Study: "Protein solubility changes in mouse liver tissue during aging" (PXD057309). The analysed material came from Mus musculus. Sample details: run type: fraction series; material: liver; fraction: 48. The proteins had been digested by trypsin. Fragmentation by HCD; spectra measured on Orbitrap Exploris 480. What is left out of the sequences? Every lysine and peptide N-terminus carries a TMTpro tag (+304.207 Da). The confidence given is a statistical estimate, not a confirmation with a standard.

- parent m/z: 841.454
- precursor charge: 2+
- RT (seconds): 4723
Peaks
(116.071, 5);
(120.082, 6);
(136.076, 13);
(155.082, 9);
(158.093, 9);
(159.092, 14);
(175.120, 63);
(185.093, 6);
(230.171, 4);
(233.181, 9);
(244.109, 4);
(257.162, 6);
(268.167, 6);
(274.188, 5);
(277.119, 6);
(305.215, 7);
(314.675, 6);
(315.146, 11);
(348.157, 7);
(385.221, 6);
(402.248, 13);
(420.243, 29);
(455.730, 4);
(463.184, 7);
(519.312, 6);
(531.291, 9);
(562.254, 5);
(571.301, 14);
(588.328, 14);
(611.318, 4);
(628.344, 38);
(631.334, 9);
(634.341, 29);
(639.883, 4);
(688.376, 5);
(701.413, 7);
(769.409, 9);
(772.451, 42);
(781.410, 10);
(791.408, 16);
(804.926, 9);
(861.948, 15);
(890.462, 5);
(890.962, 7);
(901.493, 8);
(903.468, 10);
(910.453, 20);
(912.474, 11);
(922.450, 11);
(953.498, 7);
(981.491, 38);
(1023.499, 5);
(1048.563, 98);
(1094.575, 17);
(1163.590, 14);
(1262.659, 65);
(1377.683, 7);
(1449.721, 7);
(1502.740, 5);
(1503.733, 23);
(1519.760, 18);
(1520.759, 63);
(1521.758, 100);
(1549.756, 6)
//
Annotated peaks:
mz,ion
1048.563,y9
1262.659,y11
175.120,y1
772.451,y7
981.491,b6
420.243,b1
634.341,b3
910.453,b5
1094.575,b7
588.328,y5
1163.590,y10
571.301,y5-NH3
159.092,imm(W)
402.248,y4
315.146,int(WGA)
781.410,b4
158.093,y1-NH3
901.493,y8
953.498,a6
348.157,int(FEA)
701.413,y6
463.184,int(DFEA)
305.215,tag ion
257.162,y2-NH3
519.312,b2
120.082,imm(F)
385.221,y4-NH3
277.119,int(FE)
274.188,y2
244.109,int(WG)
Possible peptides:
* DVDFEAIWGAVR | 99%
Modifications: only the fixed ones
Elemental formula: C71[13C]7H117N17[15N]2O22
Calculated mass: 1680.8796 Da
Share of listed intensity explained: 56%
Backbone bonds with an ion: 10 of 11
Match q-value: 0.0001
Protein: Uricase (Uox, P25688)
Position in protein: 203-214
Species: Mus musculus
Stretches of unproven order: G9-A10